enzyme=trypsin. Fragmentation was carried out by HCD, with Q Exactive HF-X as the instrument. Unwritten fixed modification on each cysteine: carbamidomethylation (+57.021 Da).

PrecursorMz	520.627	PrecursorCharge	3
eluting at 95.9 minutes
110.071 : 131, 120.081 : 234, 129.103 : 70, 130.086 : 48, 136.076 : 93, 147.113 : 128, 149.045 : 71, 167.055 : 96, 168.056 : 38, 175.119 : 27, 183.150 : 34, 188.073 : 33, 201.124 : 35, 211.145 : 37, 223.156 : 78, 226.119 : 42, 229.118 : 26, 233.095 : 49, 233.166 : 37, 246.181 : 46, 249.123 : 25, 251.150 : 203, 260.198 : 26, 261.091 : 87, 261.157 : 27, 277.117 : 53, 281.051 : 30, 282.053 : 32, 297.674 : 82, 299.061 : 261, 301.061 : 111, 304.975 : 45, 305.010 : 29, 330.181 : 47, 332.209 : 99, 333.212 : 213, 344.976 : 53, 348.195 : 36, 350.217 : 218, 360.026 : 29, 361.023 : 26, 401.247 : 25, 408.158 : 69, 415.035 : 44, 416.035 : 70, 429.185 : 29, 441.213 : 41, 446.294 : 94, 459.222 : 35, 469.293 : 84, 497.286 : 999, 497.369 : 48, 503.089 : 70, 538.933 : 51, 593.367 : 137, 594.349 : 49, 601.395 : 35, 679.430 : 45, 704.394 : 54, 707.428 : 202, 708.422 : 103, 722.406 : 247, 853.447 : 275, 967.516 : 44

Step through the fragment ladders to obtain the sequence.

The 3+ precursor ion, m/z 520.627, has neutral mass 1558.859 Da.

y series read C-terminus first; origin at water plus a proton (19.018):
y1 147.113: +128.095 = K
y2 246.181: +99.068 = V
y3 333.212: +87.031 = S
y4 446.294: +113.082 = L/I
y5 593.367: +147.073 = F
y6 722.406: +129.039 = E
y7 853.447: +131.041 = M
Beyond the last y ion, up to the whole peptide (MH+): 706.42 = residues left unassigned

The b series is read from the N-terminus and starts from a proton (1.007):
b2 251.150: +250.143 = a gap that fits H + L/I (order open)
b3 350.217: +99.067 = V
b4 497.286: +147.069 = F
b6 707.428: +210.142 = a gap that fits L/I + P (order open)
b8 967.516: +260.088 = a gap that fits E + M (order open)

From these steps alone: <gap 250.143>VF<gap 210.142>MEFLSVK. Leu and Ile weigh the same, so both are written L.

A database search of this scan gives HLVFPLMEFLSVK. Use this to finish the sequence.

HL accounts for the 250.143 gap (calc. 250.143).
PL accounts for the 210.142 gap (calc. 210.137).
Calculated mass 1558.858 Da; observed 1558.859 Da.

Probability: 99%
Peak assignments:
  497.286 b4
  853.447 y7
  722.406 y6
  120.081 imm(F)
  350.217 b3
  333.212 y3
  251.150 b2
  707.428 b6
  593.367 y5
  110.071 imm(H)
  147.113 y1
  332.209 b3-H2O
  446.294 y4
  261.091 int(ME)
  469.293 a4
  297.674 b5++
  223.156 a2
  129.103 y1-H2O
  408.158 int(MEF)
  704.394 y6-H2O
  277.117 int(EF)
  233.095 int(ME-CO)
  130.086 y1-NH3
  246.181 y2
  679.430 a6
  967.516 b8
  211.145 int(PL)
  233.166 int(FL-CO)
  201.124 int(LS)
  183.150 int(PL-CO)
  261.157 int(FL)
  249.123 int(EF-CO)